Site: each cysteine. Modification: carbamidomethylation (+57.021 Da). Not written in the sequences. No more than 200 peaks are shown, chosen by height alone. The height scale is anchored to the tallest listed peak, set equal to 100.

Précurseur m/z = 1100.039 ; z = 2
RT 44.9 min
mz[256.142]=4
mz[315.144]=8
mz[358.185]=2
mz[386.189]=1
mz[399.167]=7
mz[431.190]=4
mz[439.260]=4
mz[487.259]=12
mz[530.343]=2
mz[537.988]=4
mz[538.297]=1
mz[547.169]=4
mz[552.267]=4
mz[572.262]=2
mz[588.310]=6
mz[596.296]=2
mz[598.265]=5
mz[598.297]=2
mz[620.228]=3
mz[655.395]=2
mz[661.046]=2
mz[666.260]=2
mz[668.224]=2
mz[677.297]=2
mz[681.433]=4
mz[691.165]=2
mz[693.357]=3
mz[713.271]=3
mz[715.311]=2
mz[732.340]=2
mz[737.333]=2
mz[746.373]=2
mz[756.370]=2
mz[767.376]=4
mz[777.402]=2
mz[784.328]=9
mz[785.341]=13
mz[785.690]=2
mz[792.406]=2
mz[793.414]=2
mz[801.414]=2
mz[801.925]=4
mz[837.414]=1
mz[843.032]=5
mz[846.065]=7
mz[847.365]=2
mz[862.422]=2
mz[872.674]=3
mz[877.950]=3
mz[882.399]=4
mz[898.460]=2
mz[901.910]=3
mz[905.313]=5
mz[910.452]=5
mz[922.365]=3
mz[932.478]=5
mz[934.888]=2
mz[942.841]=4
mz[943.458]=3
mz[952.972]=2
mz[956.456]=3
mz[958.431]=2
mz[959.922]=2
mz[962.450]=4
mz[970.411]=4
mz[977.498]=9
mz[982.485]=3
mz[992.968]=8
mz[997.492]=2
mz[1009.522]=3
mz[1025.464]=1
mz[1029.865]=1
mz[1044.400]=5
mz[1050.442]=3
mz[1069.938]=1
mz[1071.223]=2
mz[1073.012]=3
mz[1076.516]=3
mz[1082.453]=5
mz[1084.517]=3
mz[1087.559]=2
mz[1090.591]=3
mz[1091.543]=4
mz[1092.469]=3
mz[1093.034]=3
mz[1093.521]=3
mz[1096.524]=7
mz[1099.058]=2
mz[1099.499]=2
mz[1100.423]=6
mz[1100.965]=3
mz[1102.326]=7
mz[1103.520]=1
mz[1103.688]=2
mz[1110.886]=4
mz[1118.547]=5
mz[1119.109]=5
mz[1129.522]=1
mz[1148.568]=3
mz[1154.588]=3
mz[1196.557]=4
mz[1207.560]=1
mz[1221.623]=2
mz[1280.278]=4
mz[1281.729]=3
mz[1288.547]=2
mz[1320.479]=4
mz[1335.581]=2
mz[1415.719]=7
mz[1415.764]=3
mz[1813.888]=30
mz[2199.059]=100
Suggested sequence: GWAAPDWPVELGGAGFTPSQR (confidence 0.90)
Matched intensity: 41% | Cleavages seen: 8 of 20 | From protein: Acyl-CoA dehydrogenase (CCNA_02215, A0A0H3C9U5) | Protein positions: 56-76 | Species: Caulobacter vibrioides | Measured neutral mass: 2198.063 Da | Residues whose order the peaks leave open: G1-A3, P5-D6, P8-L11, G12-A14, G15-F16, P18-R21
Peaks accounted for:
mz,ion
2199.06,precursor
1813.89,y17
487.26,y4
977.50,y10
784.33,b7
315.14,b3
399.17,internal PDW
1415.72,y14
588.31,y5
598.27,b6
1091.54,precursor-NH3^2+
962.45,b9-H2O
898.46,y17-H2O^2+
801.41,y15^2+
792.41,y7
386.19,b4

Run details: Organism(s): Caulobacter vibrioides NA1000. The sample: strain: NA1000; material: whole cells. Digestion of the proteins employed trypsin. The instrument in this experiment was timsTOF Pro.